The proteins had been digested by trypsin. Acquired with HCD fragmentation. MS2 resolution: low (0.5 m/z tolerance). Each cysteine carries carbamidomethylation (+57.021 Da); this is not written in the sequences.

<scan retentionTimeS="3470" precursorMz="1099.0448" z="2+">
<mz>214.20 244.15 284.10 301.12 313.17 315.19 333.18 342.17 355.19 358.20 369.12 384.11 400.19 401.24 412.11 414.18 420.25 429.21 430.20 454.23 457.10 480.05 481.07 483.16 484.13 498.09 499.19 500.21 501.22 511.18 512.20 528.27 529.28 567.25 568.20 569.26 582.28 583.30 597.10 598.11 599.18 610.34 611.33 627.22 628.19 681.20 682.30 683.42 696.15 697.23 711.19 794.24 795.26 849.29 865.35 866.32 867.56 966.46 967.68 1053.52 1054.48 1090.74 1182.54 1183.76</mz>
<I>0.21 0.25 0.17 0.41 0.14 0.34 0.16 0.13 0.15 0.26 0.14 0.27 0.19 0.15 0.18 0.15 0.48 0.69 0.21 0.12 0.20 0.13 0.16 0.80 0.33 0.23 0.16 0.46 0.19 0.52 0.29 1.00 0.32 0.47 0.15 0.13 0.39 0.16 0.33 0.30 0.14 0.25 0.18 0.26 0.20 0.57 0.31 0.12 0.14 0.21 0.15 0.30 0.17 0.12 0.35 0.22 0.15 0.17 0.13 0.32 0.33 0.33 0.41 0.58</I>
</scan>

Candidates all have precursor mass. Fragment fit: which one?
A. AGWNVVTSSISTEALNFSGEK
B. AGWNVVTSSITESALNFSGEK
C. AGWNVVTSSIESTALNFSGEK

C
The b and y ion matches total 11 for A, 11 for B and 13 for C.

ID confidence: near certain
Assigned peaks: 315.19 -> b3, 333.18 -> y3, 412.11 -> b4-NH3, 420.25 -> y4, 429.21 -> b4, 430.20 -> b4 M+1, 500.21 -> a5, 511.18 -> b5-NH3, 528.27 -> b5, 529.28 -> b5 M+1, 567.25 -> y5, 568.20 -> y5 M+1, 610.34 -> b6-NH3, 627.22 -> b6, 681.20 -> y6, 682.30 -> y6 M+1, 865.35 -> y8, 866.32 -> y8 M+1, 966.46 -> y9, 1053.52 -> y10, 1182.54 -> y11